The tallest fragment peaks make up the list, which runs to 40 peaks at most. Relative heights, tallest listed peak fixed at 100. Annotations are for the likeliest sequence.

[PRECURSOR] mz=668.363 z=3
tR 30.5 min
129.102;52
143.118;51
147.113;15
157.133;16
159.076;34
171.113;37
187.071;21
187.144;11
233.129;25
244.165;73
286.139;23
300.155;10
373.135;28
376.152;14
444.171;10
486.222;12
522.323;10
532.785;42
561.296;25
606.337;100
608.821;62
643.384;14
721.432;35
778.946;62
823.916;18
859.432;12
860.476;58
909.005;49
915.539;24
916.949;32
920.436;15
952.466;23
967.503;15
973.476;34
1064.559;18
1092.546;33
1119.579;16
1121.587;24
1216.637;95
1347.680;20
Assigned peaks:
y1	147.11
y8	915.54
y9++	522.32
y11++	643.38
y13++	721.43
y14++	778.95
y15++	860.48
y16++	909.01
y16+++	606.34
b2	187.07
y1-H2O	129.10
a2	159.08
int. PYD	376.15
Hits: {"DAPYDGVLEKPLRITGMK": 0.90}
PTMs: none | Formula: C89H147N23O27S | Explained intensity: 39% | Bond coverage: 8 of 17 | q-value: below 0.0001 | Source protein: beta-galactosidase (Amuc_0824, B2UQC2) | Position in protein: 334-351 | Measured neutral mass: 2002.067 Da | Order taken from the database: D1-A2, G6-V7, L8-E9, P11-M17
Likely co-fragmented peptide: VADAGEIMPPKSTWFEPK (3+), giving b2 171.11, y2 244.17, b3 286.14, y9 1119.58, y10 1216.64, y11 1347.68

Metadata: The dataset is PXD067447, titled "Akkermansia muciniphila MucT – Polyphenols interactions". The sample was sourced from Akkermansia muciniphila ATCC BAA-835. The sample: strain: MucT (ATCC BAA-835); material: cells; medium: basal medium; treatment: vehicle control; time: 21 h. Enzyme: trypsin. Data were collected with HCD fragmentation on Orbitrap Exploris 480.